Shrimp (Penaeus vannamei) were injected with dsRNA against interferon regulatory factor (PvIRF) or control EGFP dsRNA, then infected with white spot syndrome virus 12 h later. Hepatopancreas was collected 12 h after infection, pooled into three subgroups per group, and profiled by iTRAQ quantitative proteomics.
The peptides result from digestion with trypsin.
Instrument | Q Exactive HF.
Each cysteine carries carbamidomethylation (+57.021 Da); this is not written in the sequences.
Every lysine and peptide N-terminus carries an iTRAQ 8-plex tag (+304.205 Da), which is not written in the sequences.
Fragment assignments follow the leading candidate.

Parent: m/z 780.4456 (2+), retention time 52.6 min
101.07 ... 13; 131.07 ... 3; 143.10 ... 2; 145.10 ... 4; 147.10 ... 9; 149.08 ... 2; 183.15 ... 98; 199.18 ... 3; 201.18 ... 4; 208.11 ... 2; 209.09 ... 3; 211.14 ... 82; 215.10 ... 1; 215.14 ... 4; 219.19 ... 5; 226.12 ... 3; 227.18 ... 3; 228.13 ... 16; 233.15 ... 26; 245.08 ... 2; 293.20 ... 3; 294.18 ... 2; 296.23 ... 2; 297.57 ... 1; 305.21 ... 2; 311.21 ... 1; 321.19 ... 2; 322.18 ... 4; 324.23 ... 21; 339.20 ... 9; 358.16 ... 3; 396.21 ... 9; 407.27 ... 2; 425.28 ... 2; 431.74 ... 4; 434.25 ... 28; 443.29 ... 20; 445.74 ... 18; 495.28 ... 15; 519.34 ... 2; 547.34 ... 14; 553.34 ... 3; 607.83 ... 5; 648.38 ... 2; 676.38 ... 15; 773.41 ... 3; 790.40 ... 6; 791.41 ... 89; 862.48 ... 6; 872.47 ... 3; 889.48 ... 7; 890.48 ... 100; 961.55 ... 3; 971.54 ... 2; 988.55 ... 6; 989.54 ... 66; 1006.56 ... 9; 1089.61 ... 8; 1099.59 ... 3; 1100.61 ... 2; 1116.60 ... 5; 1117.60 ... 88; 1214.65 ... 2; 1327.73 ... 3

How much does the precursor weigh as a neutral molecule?
1558.877 Da. Working: subtract the proton mass 1.00728 from the m/z, then multiply by 2.

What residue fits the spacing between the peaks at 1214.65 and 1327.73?
Here the gap is 113.08, a match for leucine or isoleucine (L/I) with its residue mass of 113.08.

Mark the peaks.
890.48	b5
183.15	internal PI-CO
791.41	b4
1117.60	b7
211.14	internal PI
989.54	b6
434.25	b1
233.15	y2
324.23	internal PII
443.29	y4
228.13	internal VQ
676.38	b3
547.34	b2
101.07	imm. Q
339.20	internal QPI
1089.61	a7
862.48	a5
215.14	y2-H2O
227.18	internal II
553.34	y5-H2O
872.47	b5-H2O
1099.59	b7-H2O
358.16	internal LED
1327.73	b9
226.12	internal QP
961.55	a6
199.18	internal II-CO
305.21	tag ion
1214.65	b8
648.38	a3
425.28	y4-H2O
519.34	a2
245.08	internal ED
215.10	internal DV

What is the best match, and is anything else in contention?
  ELEDVVQPIIT (confidence 0.99)

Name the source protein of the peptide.
Bip (C7M84_015661, A0A423SQ51), residues 622 to 632 (other genes whose proteins hold it: 2).

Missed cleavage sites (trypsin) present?
None were missed.